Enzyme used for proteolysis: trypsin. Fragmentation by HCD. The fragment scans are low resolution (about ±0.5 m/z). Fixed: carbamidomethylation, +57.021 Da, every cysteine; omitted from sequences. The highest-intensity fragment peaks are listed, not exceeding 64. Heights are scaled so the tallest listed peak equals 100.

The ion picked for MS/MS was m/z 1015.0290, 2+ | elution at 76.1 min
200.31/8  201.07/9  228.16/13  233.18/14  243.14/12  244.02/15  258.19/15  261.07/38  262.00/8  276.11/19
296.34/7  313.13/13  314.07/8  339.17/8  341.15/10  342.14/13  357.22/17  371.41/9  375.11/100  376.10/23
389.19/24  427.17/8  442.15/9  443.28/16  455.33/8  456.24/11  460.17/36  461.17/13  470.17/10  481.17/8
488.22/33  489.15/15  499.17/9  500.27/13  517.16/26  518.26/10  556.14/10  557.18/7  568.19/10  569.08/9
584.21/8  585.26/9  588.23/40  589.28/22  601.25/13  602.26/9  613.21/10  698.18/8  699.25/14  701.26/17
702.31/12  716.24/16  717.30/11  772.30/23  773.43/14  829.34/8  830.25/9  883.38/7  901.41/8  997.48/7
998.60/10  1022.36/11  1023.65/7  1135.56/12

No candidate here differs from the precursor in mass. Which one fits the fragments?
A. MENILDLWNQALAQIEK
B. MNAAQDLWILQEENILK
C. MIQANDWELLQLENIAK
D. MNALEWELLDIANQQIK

Pick A, MENILDLWNQALAQIEK.

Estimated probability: 99%
Fragment matches: {"b2": 261.07, "y2": 276.11, "b3": 375.11, "b3 13C": 376.10, "y3": 389.19, "a4": 460.17, "b4-18": 470.17, "b4": 488.22, "y4": 517.16, "y4 13C": 518.26, "b5-17": 584.21, "y5": 588.23, "b5": 601.25, "b6-18": 698.18, "b6-17": 699.25, "y6": 701.26, "b6": 716.24, "y7": 772.30, "y7 13C": 773.43, "b7": 829.34, "y8-17": 883.38}